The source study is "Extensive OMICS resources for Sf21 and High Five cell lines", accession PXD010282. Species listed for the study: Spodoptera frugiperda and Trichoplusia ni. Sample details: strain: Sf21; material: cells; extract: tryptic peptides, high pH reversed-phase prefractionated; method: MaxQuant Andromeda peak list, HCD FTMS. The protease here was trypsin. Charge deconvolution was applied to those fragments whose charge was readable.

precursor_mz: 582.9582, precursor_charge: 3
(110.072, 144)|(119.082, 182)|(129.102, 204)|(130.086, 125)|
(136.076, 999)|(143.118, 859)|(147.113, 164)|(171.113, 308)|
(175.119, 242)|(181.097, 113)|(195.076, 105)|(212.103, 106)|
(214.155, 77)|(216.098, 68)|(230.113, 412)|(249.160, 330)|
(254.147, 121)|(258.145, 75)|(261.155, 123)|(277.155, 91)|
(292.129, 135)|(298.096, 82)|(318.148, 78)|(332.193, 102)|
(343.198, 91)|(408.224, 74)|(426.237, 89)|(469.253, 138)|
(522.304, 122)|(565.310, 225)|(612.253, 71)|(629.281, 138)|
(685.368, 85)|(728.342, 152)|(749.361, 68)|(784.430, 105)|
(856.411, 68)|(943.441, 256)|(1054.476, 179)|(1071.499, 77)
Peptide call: GLTQLYQSQVC[+57.0215]HANK
Chance of being right: 0.99
Also possible: none close
Modified residues: carbamidomethylation on C11 | Elemental formula: C74H119N23O24S | Calculated monoisotopic mass: 1745.8519 Da | Precursor mass error: +0.5 ppm | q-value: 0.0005 | Stretches of unproven order: G1-L2, T3-Y6, Q9-V10
Fragment matches:
mz,ion
110.072,imm(H)
129.102,y1-H2O+
130.086,y1-NH3+
136.076,imm(Y)
143.118,a2+
147.113,y1+
171.113,b2+
212.103,internal TQ-H2O
216.098,internal QS
230.113,internal TQ
249.160,internal LY-CO
254.147,b3-H2O+
261.155,y2+
277.155,internal LY
292.129,internal YQ
298.096,internal C[+57.0215]H
332.193,y3+
343.198,internal LTQ
469.253,y4+
612.253,y5-NH3+
629.281,y5+
856.411,y7+
943.441,y8+
1054.476,y9-NH3+
1071.499,y9+